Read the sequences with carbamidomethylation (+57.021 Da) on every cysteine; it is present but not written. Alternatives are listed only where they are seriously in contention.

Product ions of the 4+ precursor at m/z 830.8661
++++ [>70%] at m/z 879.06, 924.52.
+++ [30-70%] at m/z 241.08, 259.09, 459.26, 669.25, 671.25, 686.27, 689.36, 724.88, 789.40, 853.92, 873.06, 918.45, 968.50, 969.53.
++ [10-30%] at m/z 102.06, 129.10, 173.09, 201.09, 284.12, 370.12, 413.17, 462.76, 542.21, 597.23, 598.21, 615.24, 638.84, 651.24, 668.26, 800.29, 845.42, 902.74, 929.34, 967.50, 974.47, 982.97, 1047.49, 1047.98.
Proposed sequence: AEGN(deam)NQAPGEEEEEEEEATNTHPPASLPSQK
Assignment confidence: 45%
Could also be: AEGNN(deam)QAPGEEEEEEEEATNTHPPASLPSQK (30%); AEGNNQ(deam)APGEEEEEEEEATNTHPPASLPSQK (15%)
Positional isomers that this scan does not fully resolve.
Protein: Chromogranin-A (CHGA, P10645)
Position in protein: 163-193
What each peak is under the best match: 459.26 y4+, 924.52 y9+, 462.76 y9++, 638.84 y12++, 689.36 y13++, 724.88 y14++, 789.40 y15++, 853.92 y16++, 918.45 y17++, 982.97 y18++, 1047.49 y19++, 879.06 y24+++, 902.74 y25+++, 201.09 b2+, 615.24 b6+, 686.27 b7+, 129.10 y1-H2O+, 845.42 y16-NH3++, 597.23 b6-H2O+, 598.21 b6-NH3+, 668.26 b7-H2O+, 669.25 b7-NH3+, 173.09 a2+, 241.08 internal-EE-H2O, 259.09 internal-EE, 284.12 internal-PGE, 413.17 internal-PGEE, 542.21 internal-PGEEE, 671.25 internal-PGEEEE, 102.06 imm E

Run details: The analysed material came from Homo sapiens. Recorded for this sample: material: prostate tissue (FFPE radical prostatectomy); extract: whole cell protein extract, SAX fractionated; method: Super-SILAC spike-in reference, Q Exactive. Peptides were generated by digestion with trypsin. The peptide ions were fragmented by HCD.